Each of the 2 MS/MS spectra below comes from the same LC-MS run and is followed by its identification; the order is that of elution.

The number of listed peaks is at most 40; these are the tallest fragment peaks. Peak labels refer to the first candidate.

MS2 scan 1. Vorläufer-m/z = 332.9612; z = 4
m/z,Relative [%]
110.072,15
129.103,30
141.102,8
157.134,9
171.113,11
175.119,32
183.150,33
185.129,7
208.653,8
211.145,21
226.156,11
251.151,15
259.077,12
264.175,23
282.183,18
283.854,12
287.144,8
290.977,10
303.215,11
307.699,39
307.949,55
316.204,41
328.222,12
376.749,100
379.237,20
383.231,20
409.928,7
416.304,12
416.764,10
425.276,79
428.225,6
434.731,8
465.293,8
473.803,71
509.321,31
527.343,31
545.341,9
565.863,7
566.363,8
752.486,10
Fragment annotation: y(1) = 175.119; y(4) = 527.343; y(4) 2+ = 264.175; y(5) 2+ = 328.222; y(6) = 752.486; y(6) 2+ = 376.749; y(7) 2+ = 425.276; y(7) 3+ = 283.854; y(8) 2+ = 473.803; y(8) 3+ = 316.204; y(9) 2+ = 509.321; y(10) 2+ = 565.863; y(11) 3+ = 409.928; y(11) 4+ = 307.699; b(4) = 383.231; y(7)-NH3 2+ = 416.764; y(8)-NH3 2+ = 465.293; a(2) = 171.113; internal-LA-CO = 157.134; internal-PL-CO = 183.150; internal-LA = 185.129; internal-PL = 211.145; internal-PK = 226.156; internal-PLA = 282.183; internal-PLAP = 379.237; y(11) 4+ iso1 = 307.949; y(10) 2+ iso1 = 566.363
Candidate sequences:
  TPLAPPPKPVRR, near certain, 99%
Modifications: none
Cleavages seen: 9 of 11
Protein's organism: Homo sapiens
Residues the ladder does not order: P9-R11

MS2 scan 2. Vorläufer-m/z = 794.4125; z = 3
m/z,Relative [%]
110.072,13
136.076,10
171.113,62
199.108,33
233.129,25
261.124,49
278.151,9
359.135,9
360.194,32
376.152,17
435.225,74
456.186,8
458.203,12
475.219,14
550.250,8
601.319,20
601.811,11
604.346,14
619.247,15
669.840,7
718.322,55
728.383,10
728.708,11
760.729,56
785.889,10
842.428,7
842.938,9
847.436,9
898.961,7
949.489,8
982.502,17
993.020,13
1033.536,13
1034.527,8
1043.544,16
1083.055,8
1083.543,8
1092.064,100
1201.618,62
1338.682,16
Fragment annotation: y(5) = 604.346; y(6) 2+ = 360.194; y(7) = 847.436; y(9) = 1033.536; y(11) = 1201.618; y(11) 2+ = 601.319; y(12) = 1338.682; y(12) 2+ = 669.840; y(14) 2+ = 785.889; y(15) 2+ = 842.428; y(16) 2+ = 898.961; y(17) 2+ = 949.489; y(18) 2+ = 993.020; y(20) 2+ = 1092.064; y(20) 3+ = 728.383; y(21) 3+ = 760.729; b(2) = 199.108; b(10) = 1043.544; y(19)-H2O 2+ = 1034.527; y(20)-H2O 2+ = 1083.055; y(20)-NH3 2+ = 1083.543; b(3)-H2O = 278.151; a(2) = 171.113; imm(H) = 110.072
Candidate sequences:
  TPPTSTLLTMHPASVQDQTTVR, near certain, 99%
Modifications: none
Cleavages seen: 13 of 21
Protein's organism: Homo sapiens
Residues the ladder does not order: P3-T4, T9-M10, P12-A13, S14-V15, Q18-R22

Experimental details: Organism: Homo sapiens. Fragmentation | HCD.